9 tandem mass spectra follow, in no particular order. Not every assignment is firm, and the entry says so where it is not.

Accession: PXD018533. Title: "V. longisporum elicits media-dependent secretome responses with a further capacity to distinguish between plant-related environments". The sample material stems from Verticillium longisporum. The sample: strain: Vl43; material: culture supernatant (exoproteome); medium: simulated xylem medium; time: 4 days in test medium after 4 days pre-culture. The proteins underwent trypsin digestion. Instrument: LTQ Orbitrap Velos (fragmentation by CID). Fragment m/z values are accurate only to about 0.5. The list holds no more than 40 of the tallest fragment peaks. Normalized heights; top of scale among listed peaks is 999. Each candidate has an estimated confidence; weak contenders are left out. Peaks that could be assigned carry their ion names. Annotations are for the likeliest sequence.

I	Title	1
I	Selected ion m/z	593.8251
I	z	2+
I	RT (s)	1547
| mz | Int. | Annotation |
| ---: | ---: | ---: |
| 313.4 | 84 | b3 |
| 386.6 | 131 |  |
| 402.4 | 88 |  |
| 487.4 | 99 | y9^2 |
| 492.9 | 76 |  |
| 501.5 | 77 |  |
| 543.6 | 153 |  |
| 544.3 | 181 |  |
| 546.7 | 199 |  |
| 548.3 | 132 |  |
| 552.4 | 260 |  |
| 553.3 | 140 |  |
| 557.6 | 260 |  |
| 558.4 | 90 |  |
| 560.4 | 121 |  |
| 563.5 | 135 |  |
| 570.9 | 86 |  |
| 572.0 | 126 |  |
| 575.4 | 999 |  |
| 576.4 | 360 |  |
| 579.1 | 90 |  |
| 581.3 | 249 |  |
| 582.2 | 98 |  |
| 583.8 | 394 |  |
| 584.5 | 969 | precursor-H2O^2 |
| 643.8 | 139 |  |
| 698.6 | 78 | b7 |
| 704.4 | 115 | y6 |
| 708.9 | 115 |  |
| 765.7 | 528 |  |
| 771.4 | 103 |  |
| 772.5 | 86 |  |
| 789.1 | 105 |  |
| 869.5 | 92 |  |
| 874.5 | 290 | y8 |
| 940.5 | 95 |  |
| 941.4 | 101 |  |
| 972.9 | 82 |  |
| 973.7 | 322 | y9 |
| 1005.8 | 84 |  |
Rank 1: NVVGINTVDQK (0.90)

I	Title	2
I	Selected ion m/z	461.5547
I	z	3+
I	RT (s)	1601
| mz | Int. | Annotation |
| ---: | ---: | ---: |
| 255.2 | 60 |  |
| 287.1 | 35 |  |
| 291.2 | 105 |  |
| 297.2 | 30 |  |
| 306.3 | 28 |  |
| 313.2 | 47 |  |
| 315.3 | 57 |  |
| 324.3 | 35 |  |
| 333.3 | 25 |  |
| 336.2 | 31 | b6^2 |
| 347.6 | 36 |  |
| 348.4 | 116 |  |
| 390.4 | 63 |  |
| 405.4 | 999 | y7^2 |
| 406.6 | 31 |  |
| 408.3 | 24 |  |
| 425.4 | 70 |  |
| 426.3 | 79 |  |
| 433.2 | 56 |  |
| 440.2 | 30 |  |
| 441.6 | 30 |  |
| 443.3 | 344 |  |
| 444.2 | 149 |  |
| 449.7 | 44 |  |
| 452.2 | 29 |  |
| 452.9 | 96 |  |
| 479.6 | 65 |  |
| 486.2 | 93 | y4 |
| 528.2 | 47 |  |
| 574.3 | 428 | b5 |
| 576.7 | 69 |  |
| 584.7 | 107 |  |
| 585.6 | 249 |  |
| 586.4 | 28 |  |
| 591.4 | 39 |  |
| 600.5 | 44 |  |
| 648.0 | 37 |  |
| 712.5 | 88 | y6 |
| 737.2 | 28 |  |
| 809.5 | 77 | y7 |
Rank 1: M(+15.99)AEPEPPEPELK (0.90)

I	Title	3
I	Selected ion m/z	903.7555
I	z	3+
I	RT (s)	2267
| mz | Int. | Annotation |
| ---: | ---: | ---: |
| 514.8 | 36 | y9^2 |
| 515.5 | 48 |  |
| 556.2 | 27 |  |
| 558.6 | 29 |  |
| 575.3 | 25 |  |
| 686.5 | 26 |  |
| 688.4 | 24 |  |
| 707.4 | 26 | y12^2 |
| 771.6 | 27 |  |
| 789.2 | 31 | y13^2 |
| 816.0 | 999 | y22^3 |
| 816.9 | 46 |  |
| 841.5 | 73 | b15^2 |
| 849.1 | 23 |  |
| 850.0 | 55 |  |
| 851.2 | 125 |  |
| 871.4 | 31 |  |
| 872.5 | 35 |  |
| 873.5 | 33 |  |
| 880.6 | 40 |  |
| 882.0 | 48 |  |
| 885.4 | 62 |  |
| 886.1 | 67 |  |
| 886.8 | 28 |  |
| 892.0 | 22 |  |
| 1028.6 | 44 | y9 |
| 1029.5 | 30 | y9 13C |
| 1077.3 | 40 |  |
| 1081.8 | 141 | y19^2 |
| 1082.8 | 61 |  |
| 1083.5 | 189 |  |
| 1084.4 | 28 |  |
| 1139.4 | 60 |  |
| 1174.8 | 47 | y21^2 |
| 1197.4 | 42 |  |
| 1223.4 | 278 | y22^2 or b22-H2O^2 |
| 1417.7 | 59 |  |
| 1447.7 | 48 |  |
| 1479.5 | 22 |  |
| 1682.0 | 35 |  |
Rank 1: YTPADGSLAEQYNRDPPFEPQSAR (0.90)

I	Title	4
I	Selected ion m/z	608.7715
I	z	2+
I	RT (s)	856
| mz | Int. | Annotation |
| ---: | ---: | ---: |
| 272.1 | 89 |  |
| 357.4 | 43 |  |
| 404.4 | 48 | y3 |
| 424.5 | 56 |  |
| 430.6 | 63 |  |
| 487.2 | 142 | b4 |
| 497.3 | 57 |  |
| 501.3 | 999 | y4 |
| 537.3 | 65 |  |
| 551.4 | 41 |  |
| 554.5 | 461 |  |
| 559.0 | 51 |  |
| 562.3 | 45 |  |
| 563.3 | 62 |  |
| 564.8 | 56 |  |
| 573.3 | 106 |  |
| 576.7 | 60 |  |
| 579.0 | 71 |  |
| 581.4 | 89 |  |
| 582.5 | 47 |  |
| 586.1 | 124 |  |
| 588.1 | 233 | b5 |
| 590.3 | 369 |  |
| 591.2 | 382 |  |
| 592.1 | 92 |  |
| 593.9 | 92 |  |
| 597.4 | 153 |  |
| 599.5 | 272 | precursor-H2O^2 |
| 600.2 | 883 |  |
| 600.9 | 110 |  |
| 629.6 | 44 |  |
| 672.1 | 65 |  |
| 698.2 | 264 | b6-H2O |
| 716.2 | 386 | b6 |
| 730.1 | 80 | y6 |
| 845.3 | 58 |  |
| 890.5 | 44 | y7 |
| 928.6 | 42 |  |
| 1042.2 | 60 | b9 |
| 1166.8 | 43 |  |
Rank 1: (-17.03)-QSQC(+57.02)TQPTQR (0.99)

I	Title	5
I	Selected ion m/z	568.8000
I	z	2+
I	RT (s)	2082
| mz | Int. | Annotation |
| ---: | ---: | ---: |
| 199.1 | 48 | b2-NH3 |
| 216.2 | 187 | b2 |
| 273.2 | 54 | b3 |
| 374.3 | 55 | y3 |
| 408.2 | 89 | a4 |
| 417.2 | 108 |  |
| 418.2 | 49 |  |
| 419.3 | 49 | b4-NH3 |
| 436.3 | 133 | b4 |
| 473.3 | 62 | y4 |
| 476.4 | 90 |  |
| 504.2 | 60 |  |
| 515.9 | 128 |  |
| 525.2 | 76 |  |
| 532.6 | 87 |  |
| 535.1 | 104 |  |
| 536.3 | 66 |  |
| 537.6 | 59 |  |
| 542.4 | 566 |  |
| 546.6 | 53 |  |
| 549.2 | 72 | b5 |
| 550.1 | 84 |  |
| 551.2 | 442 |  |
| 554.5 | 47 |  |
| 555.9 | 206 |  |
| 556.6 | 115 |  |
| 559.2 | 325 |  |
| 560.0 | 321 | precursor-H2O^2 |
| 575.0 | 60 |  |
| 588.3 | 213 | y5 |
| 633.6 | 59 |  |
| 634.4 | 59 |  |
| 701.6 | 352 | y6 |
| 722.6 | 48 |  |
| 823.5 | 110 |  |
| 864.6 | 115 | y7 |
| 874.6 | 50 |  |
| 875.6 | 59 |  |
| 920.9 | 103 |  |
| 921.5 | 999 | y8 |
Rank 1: SQGYLDVNLK (0.99)

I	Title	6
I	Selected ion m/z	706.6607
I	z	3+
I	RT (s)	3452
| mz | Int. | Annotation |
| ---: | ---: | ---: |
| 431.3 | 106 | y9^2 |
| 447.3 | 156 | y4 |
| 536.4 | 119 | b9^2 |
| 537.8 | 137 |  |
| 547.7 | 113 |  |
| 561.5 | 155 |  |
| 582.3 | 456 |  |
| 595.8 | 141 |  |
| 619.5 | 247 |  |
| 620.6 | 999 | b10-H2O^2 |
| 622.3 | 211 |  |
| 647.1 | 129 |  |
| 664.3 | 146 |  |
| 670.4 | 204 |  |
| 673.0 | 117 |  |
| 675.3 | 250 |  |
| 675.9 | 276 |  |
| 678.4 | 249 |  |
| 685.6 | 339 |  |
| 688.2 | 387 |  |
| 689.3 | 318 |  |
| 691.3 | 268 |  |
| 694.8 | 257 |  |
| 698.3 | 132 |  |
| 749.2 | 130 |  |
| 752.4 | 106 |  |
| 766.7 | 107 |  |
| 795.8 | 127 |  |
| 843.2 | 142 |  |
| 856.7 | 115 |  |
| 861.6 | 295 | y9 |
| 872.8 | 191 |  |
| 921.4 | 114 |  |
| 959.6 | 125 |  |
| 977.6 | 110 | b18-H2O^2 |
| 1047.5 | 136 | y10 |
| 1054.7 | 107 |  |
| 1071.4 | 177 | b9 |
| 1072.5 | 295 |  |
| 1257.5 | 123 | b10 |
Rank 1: NDWENSIVIWNGDGAGGWK (0.60)

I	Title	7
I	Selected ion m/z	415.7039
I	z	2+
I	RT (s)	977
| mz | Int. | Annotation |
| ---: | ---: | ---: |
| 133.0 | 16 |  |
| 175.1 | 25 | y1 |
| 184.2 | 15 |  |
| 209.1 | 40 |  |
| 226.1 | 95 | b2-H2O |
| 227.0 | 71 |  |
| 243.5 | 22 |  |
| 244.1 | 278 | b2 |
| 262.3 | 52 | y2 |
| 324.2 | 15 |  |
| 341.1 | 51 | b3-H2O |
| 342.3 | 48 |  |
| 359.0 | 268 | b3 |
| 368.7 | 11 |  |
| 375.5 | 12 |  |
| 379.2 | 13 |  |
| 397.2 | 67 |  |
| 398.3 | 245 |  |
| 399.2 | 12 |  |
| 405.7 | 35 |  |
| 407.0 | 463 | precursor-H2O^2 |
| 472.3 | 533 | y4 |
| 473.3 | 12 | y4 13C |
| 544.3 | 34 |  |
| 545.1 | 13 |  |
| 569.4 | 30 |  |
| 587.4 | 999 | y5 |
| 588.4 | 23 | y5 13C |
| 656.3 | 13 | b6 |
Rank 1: DQDPISR (0.99)

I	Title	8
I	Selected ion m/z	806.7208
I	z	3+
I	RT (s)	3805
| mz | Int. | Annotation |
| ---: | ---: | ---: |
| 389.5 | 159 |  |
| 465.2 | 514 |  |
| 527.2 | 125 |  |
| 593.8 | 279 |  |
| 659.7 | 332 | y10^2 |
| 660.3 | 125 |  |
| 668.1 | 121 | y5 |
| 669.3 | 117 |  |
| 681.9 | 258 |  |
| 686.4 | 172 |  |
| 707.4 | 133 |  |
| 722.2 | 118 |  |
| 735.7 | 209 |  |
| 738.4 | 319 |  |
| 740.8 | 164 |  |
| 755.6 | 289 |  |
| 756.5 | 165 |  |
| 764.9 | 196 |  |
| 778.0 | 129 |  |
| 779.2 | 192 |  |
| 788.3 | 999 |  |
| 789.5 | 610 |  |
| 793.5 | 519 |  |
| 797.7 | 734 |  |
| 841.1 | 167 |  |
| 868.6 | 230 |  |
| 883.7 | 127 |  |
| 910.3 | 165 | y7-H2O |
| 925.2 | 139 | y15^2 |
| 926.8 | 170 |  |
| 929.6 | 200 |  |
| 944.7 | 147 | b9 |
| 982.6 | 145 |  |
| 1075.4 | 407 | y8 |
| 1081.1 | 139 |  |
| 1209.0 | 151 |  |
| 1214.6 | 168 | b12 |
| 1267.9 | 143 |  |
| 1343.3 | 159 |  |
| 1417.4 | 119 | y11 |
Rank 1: AVIDAVDFLGVNEFPYYENDK (0.90)

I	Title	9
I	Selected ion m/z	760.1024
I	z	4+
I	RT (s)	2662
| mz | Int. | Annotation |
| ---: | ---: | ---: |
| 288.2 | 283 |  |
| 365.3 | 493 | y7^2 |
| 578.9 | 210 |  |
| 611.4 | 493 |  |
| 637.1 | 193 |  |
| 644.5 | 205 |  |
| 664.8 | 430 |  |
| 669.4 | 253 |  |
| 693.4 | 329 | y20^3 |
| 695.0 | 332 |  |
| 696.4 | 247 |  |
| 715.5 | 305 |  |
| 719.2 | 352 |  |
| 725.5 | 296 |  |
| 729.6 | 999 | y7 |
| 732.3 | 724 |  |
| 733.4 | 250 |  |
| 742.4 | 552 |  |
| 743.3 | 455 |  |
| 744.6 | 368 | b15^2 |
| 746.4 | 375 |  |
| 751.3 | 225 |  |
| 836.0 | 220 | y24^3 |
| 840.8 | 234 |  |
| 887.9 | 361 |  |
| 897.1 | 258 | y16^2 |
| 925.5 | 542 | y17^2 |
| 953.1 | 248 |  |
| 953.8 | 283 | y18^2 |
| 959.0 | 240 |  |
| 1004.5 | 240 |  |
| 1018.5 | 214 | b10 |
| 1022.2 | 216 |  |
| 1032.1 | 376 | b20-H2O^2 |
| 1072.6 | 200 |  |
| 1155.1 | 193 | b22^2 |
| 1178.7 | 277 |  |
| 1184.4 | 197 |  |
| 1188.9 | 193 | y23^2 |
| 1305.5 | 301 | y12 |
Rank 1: GIAYQEDPSGLGGENEDGKYIDPLADDAK (0.90)